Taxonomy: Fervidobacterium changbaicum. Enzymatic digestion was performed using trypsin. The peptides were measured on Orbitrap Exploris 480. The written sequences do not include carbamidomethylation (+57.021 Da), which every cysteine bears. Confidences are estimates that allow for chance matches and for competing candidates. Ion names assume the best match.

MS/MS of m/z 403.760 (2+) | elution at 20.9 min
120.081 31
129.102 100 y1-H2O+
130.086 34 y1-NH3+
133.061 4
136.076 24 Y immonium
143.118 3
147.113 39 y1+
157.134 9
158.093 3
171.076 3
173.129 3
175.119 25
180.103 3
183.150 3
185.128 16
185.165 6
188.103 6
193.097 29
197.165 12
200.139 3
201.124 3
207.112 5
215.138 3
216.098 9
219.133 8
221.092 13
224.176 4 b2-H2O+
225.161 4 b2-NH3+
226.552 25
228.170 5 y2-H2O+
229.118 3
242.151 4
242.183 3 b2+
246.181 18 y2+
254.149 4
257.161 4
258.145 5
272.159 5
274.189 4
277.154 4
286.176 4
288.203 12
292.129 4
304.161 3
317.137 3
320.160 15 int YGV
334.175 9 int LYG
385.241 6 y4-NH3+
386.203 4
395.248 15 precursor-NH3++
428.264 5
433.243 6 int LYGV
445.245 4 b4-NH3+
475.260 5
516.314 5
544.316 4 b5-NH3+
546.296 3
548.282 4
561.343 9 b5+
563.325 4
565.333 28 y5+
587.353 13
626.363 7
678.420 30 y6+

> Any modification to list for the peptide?
No reportable modification.

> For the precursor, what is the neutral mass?
Subtract 1.00728 from the m/z and multiply the result by 2: 805.505 Da.

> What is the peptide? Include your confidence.
KLYGVVK, probability 95%

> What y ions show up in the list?
y1, y2, y5 and y6.

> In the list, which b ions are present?
b2 and b5.

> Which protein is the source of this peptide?
PDZ domain-containing protein (CBS1_00855, A0ABX5QPN5), residues 209 to 215.

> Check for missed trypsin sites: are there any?
The chain stayed uncut after K1, which makes 1.